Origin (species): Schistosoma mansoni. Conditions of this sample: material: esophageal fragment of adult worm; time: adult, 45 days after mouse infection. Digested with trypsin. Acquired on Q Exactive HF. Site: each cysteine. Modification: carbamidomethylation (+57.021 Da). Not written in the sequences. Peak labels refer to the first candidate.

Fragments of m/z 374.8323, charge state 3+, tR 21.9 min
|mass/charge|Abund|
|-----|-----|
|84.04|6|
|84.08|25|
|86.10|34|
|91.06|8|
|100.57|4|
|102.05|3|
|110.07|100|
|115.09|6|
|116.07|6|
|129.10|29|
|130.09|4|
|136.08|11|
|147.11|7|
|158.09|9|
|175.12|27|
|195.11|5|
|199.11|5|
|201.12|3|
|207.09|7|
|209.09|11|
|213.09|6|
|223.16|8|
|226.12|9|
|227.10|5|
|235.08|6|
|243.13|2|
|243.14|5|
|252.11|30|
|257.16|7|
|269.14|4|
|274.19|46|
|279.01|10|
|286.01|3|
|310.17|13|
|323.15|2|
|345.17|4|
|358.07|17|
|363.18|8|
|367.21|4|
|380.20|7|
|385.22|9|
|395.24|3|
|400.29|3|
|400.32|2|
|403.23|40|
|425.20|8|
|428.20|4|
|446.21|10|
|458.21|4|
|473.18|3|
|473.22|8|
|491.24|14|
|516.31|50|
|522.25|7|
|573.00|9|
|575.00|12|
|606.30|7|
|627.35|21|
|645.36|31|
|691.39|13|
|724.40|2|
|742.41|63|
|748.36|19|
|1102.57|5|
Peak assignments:
y1+	147.11
y2+	310.17
y3+	425.20
y4+	522.25
b4+	323.15
y1-H2O+	129.10
y1-NH3+	130.09
imm(K-NH3)	84.08
imm(H)	110.07
imm(Y)	136.08
Candidate peptides:
  GAHGYDPDYK, 99%
Elemental formula: C50H67N13O17
Calculated mass: 1121.4778 Da
Error: -2.4 ppm
Bond coverage: 5 of 9
Neutral mass: 1121.475 Da
Another precursor seems to contribute: HNKPEIEVR (3+, m/z 374.54): y1+ 175.12, b2+ 252.11, y2+ 274.19, b3+ 380.20, y3+ 403.23, y4+ 516.31, b5+ 606.30, y5+ 645.36, y6+ 742.41